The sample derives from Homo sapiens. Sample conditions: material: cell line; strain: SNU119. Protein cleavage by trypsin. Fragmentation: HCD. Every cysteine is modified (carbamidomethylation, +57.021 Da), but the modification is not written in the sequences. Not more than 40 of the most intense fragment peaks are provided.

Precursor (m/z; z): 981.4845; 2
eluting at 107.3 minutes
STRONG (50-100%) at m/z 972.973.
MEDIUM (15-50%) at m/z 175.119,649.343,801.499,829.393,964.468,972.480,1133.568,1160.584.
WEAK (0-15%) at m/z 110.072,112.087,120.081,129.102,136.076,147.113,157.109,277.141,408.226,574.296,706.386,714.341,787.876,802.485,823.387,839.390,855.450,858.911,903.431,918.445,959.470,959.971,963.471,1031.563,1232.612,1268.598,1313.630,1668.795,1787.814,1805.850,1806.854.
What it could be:
- RHSFATEGAGAVENFAAAR	99%
Modifications: none; Chemical formula: C84H128N28O27; Monoisotopic mass: 1960.9504 Da; From protein: Protein FAM83H (FAM83H, Q6ZRV2); Residues: 409-427; Order taken from the database: S3-E7, G8-E13
Explained peaks:
* 972.973 = precursor-NH3^2
* 175.119 = y1
* 972.480 = precursor-H2O^2
* 1133.568 = y12
* 829.393 = b7
* 649.343 = y6
* 157.109 = y1-H2O
* 1313.630 = b13
* 903.431 = y18^2
* 1806.854 = y18 iso1
* 1668.795 = y17
* 110.072 = imm(H)
* 277.141 = b2-NH3
* 120.081 = imm(F)
* 1805.850 = y18
* 112.087 = imm(R-NH3)
* 787.876 = b15^2
* 823.387 = b16^2
* 714.341 = b14^2
* 858.911 = b17^2